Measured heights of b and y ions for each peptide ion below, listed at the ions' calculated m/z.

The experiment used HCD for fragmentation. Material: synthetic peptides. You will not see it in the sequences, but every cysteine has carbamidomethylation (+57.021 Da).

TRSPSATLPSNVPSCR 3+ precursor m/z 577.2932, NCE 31
#1 175.119(12) [y1]
#2 260.121(12) [y4^2]
#3 351.182(8) [b7^2]
#4 407.725(5) [b8^2]
#5 422.182(5) [y3]
#6 458.719(54) [y8^2]
#7 519.234(100) [y4]
#8 600.310(12) [b6]
#9 606.323(10) [b12^2]
#10 618.303(15) [y5]
#11 701.358(50) [b7]
#12 732.346(20) [y6]
#13 814.442(73) [b8]
#14 819.378(22) [y7]
#15 916.431(82) [y8]
#16 1112.569(6) [b11]
#17 1211.638(4) [b12]

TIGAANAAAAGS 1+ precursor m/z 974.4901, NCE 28
#1 215.139(8) [b2]
#2 234.108(4) [y3]
#3 272.160(11) [b3]
#4 305.146(8) [y4]
#5 343.198(21) [b4]
#6 376.183(11) [y5]
#7 414.235(28) [b5]
#8 447.220(10) [y6]
#9 528.278(25) [b6]
#10 561.263(22) [y7]
#11 599.315(100) [b7]
#12 632.300(10) [y8]
#13 670.352(71) [b8]
#14 703.337(3) [y9]
#15 741.389(71) [b9]
#16 760.358(19) [y10]
#17 812.426(44) [b10]
#18 869.448(14) [b11]
#19 873.442(1) [y11]

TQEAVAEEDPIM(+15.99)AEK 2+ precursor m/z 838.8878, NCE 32
#1 147.113(6) [y1]
#2 230.114(100) [b2]
#3 276.155(4) [y2]
#4 347.193(11) [y3]
#5 359.156(55) [b3]
#6 410.199(2) [y7^2]
#7 430.193(53) [b4]
#8 494.228(26) [y4]
#9 529.262(13) [b5]
#10 600.299(3) [b6]
#11 607.312(2) [y5]
#12 704.365(80) [y6]
#13 729.341(2) [b7]
#14 819.392(16) [y7]
#15 948.434(19) [y8]
#16 973.411(1) [b9]
#17 1077.477(27) [y9]
#18 1148.514(67) [y10]
#19 1247.582(22) [y11]
#20 1318.620(15) [y12]
#21 1447.662(13) [y13]

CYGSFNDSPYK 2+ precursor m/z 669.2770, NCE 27
#1 147.113(3) [y1]
#2 310.176(2) [y2]
#3 324.101(17) [b2]
#4 381.123(14) [b3]
#5 407.229(17) [y3]
#6 468.155(3) [b4]
#7 494.261(11) [y4]
#8 507.730(1) [y9^2]
#9 589.262(3) [y10^2]
#10 609.288(4) [y5]
#11 723.331(11) [y6]
#12 844.293(2) [b7]
#13 870.399(18) [y7]
#14 931.325(1) [b8]
#15 957.431(17) [y8]
#16 1014.453(100) [y9]
#17 1177.516(10) [y10]

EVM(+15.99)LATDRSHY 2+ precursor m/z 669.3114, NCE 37
#1 182.081(8) [y1]
#2 229.118(23) [b2]
#3 319.140(15) [y2]
#4 376.154(24) [b3]
#5 406.172(8) [y3]
#6 425.196(2) [y7^2]
#7 481.738(5) [y8^2]
#8 555.256(5) [y9^2]
#9 562.273(27) [y4]
#10 677.300(15) [y5]
#11 778.348(60) [y6]
#12 849.385(100) [y7]
#13 962.469(63) [y8]
#14 1019.483(3) [b9]
#15 1109.504(4) [y9]

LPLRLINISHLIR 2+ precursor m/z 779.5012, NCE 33
#1 175.119(100) [y1]
#2 211.144(14) [b2]
#3 401.287(8) [y3]
#4 480.329(21) [b4]
#5 579.361(29) [b10^2]
#6 625.378(21) [y5]
#7 635.903(33) [b11^2]
#8 692.445(10) [b12^2]
#9 722.959(12) [y12^2]
#10 852.505(25) [y7]
#11 965.589(19) [y8]
#12 1020.656(20) [b9]
#13 1078.673(34) [y9]
#14 1157.715(13) [b10]
#15 1383.883(21) [b12]

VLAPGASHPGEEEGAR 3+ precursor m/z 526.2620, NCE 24
#1 175.119(1) [y1]
#2 213.160(35) [b2]
#3 284.197(13) [b3]
#4 303.178(1) [y3]
#5 367.203(1) [b8^2]
#6 381.250(1) [b4]
#7 422.693(5) [y8^2]
#8 491.223(1) [y9^2]
#9 534.739(1) [y10^2]
#10 561.263(1) [y5]
#11 570.257(1) [y11^2]
#12 598.768(10) [y12^2]
#13 647.295(100) [y13^2]
#14 682.813(75) [y14^2]
#15 690.305(1) [y6]
#16 733.399(1) [b8]
#17 739.355(8) [y15^2]
#18 747.327(1) [y7]
#19 844.380(6) [y8]
#20 981.438(1) [y9]
#21 1068.470(1) [y10]
#22 1196.529(1) [y12]

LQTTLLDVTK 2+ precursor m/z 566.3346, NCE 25
#1 147.113(2) [y1]
#2 242.150(58) [b2]
#3 248.160(3) [y2]
#4 343.198(8) [b3]
#5 344.716(1) [y6^2]
#6 347.229(4) [y3]
#7 395.239(1) [y7^2]
#8 444.245(1) [b4]
#9 445.763(1) [y8^2]
#10 462.256(7) [y4]
#11 509.793(6) [y9^2]
#12 557.329(48) [b5]
#13 575.340(11) [y5]
#14 670.413(1) [b6]
#15 688.424(8) [y6]
#16 785.440(1) [b7]
#17 789.472(18) [y7]
#18 884.509(1) [b8]
#19 890.519(100) [y8]
#20 985.556(1) [b9]
#21 1018.578(3) [y9]

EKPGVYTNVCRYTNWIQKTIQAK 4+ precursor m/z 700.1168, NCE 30
#1 147.113(4) [y1]
#2 218.150(3) [y2]
#3 258.145(4) [b2]
#4 344.721(1) [y6^2]
#5 346.208(2) [y3]
#6 355.198(1) [b3]
#7 408.751(1) [y7^2]
#8 459.293(2) [y4]
#9 465.293(2) [y8^2]
#10 511.287(1) [b5]
#11 558.332(1) [y9^2]
#12 560.340(5) [y5]
#13 688.435(5) [y6]
#14 708.705(2) [y17^3]
#15 763.060(7) [y18^3]
#16 796.083(4) [y19^3]
#17 815.090(8) [y20^3]
#18 816.494(10) [y7]
#19 825.460(1) [y13^2]
#20 841.901(2) [b14^2]
#21 847.441(100) [y21^3]
#22 905.475(2) [y14^2]
#23 929.578(3) [y8]
#24 934.941(3) [b15^2]
#25 955.009(2) [y15^2]
#26 991.483(1) [b16^2]
#27 1012.031(3) [y16^2]
#28 1062.555(5) [y17^2]
#29 1144.086(4) [y18^2]
#30 1193.620(2) [y19^2]
#31 1222.131(4) [y20^2]

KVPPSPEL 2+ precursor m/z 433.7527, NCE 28
#1 132.102(31) [y1]
#2 228.171(24) [b2]
#3 255.158(1) [b5^2]
#4 261.145(2) [y2]
#5 303.684(2) [b6^2]
#6 325.223(4) [b3]
#7 358.197(33) [y3]
#8 368.205(2) [b7^2]
#9 422.276(1) [b4]
#10 445.229(5) [y4]
#11 509.308(38) [b5]
#12 542.282(11) [y5]
#13 606.361(1) [b6]
#14 639.335(100) [y6]
#15 735.404(31) [b7]

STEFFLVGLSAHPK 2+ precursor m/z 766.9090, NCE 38
#1 147.113(65) [y1]
#2 189.087(23) [b2]
#3 244.166(76) [y2]
#4 318.130(57) [b3]
#5 381.224(59) [y3]
#6 452.262(9) [y4]
#7 465.198(23) [b4]
#8 539.294(31) [y5]
#9 652.378(12) [y6]
#10 709.399(100) [y7]
#11 808.468(59) [y8]
#12 824.419(10) [b7]
#13 921.552(45) [y9]
#14 1068.620(36) [y10]

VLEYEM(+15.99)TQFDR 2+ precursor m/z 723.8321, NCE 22
#1 175.119(12) [y1]
#2 213.160(100) [b2]
#3 290.146(18) [y2]
#4 342.202(59) [b3]
#5 407.182(2) [y6^2]
#6 437.214(32) [y3]
#7 471.703(4) [y7^2]
#8 505.266(14) [b4]
#9 553.235(20) [y8^2]
#10 565.273(19) [y4]
#11 617.756(56) [y9^2]
#12 634.308(11) [b5]
#13 666.321(30) [y5]
#14 674.298(38) [y10^2]
#15 781.344(8) [b6]
#16 813.356(34) [y6]
#17 882.391(4) [b7]
#18 942.399(44) [y7]
#19 1010.450(6) [b8]
#20 1105.462(66) [y8]
#21 1157.518(4) [b9]
#22 1234.505(66) [y9]
#23 1272.545(3) [b10]
#24 1347.589(4) [y10]